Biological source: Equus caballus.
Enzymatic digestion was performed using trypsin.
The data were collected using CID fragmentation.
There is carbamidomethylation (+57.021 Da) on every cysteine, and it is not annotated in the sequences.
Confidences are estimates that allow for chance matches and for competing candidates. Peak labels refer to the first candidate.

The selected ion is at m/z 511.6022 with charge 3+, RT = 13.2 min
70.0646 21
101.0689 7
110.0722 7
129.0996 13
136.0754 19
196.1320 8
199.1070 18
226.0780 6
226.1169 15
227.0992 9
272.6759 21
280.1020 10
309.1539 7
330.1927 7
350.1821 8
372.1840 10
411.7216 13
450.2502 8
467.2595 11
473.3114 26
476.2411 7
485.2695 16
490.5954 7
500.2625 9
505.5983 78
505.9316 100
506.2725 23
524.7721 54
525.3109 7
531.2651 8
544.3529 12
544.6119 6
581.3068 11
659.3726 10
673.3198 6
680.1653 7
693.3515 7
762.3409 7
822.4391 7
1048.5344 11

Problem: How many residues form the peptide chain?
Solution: A total of 13 residues.

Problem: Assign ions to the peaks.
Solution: y4 = 473.31 | y5 +A = 544.35 | y5(2+) = 272.68 | y6 +D = 659.37 | y6(2+) = 330.19 | y7 +Y = 822.44 | y7(2+) = 411.72 | y8(2+) +E = 476.24 | y9 +P = 1048.53 | y9(2+) = 524.77 | y10(2+) +I = 581.31 | b3 +ENK = 372.18 | b4 +I = 485.27 | b2-H2O = 226.08 | b4-H2O = 467.26 | b6-H2O = 693.35 | p-H2O(3+) = 505.60 | p-NH3(3+) = 505.93 | int PE-CO = 199.11 | int PE = 227.10 | imm. P = 70.06 | imm. Y = 136.08

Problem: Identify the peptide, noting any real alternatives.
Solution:
1. ENKIPEYDAGKLR - 99%

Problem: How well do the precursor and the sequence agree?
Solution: By calculation the m/z is 511.6071, which means an error of -9.6 ppm.

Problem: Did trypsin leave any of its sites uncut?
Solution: 2: after K3 and K11.